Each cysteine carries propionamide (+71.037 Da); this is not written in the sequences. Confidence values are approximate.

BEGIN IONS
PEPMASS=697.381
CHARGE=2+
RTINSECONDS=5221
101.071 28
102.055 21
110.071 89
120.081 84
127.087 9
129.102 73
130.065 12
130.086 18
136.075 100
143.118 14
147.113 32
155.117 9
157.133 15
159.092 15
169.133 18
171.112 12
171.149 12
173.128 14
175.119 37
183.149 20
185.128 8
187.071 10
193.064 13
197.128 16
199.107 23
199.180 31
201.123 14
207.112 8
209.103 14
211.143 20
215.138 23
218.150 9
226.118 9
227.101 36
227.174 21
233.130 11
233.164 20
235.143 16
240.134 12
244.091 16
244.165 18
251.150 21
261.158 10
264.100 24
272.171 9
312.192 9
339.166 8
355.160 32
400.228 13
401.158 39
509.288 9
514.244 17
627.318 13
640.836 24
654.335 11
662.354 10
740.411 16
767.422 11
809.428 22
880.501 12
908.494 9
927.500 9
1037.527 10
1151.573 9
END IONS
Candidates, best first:
1. IPEQSVLLLHAC | 0.99
Modified residues: only the fixed ones
Share of listed intensity explained: 31%
Bonds covered: 8 of 11
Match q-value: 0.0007
Protein's organism: Homo sapiens
Peptide ends: one end was not made by the enzyme
What each peak is: {"193.06": "y1", "264.10": "y2", "401.16": "y3", "514.24": "y4", "627.32": "y5", "740.41": "y6", "640.84": "y11^2", "211.14": "b2", "654.34": "b6", "767.42": "b7", "880.50": "b8", "908.49": "y8-18", "1037.53": "y9-17", "183.15": "a2", "312.19": "a3", "355.16": "internal-PEQ", "101.07": "imm. Q", "102.06": "imm. E", "110.07": "imm. H"}

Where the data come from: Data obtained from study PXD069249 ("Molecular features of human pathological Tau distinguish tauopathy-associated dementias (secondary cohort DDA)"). This one is from Homo sapiens. Brain homogenised, sarkosyl-insoluble fraction isolated, FASP digestion with trypsin, C18 desalting; nanoLC (120 min gradient, C18) on Q Exactive, label-free DDA with HCD. Sample conditions: material: brain tissue, Brodmann area 39; extract: sarkosyl-insoluble fraction; clinical group: corticobasal degeneration. Peptides were generated by digestion with trypsin. For these measurements the instrument was Q Exactive HF and fragmentation was done by HCD.